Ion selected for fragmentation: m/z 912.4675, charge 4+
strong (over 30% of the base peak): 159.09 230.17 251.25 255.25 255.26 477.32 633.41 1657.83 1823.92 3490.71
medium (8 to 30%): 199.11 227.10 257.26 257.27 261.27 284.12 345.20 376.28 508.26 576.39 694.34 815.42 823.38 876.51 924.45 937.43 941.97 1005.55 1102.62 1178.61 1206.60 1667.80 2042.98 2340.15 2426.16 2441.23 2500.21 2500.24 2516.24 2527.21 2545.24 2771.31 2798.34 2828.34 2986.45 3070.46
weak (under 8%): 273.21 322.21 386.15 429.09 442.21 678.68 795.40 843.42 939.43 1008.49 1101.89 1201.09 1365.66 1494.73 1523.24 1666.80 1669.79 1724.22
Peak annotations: 159.09 imm W, 199.11 int. TP, 227.10 int. PE, 230.17 intact tag, 284.12 int. PEG, 345.20 b1, 376.28 y1, 386.15 int. PQC[Carbamidomethyl], 477.32 y2, 508.26 b2, 576.39 y3, 633.41 y4, 694.34 b3, 823.38 b4, 876.51 y6, 924.45 b22+++, 937.43 b5, 941.97 b14-NH3++, 1005.55 y7, 1102.62 y8, 1178.61 a7, 1206.60 b7, 1657.83 b12-NH3, 1823.92 precursor++, 2042.98 b15-NH3, 2340.15 b18-NH3, 2426.16 b19-H2O, 2441.23 y21, 2527.21 b20-H2O, 2545.24 b20, 2771.31 b22, 2828.34 b23
Best candidate: [TMT6plex]-DYWENIRPASGRPQC[Carbamidomethyl]PSLSTPEGWGVTK[TMT6plex]
ID confidence: 0.99
Modified residues: a TMT 6/10/11-plex tag on the N-terminus, carbamidomethylation on C15 and a TMT 6/10/11-plex tag on K28; Theoretical neutral mass: 3645.8404 Da; Precursor mass error: +0.1 ppm; Backbone bonds with an ion: 14 of 27; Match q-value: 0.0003; Neutral mass: 3645.841 Da

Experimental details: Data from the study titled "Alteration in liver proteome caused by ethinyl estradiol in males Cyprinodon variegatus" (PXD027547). Taxonomy: Cyprinodon variegatus. Digestion of the proteins employed trypsin. Mass spectrometer used: LTQ Orbitrap Elite.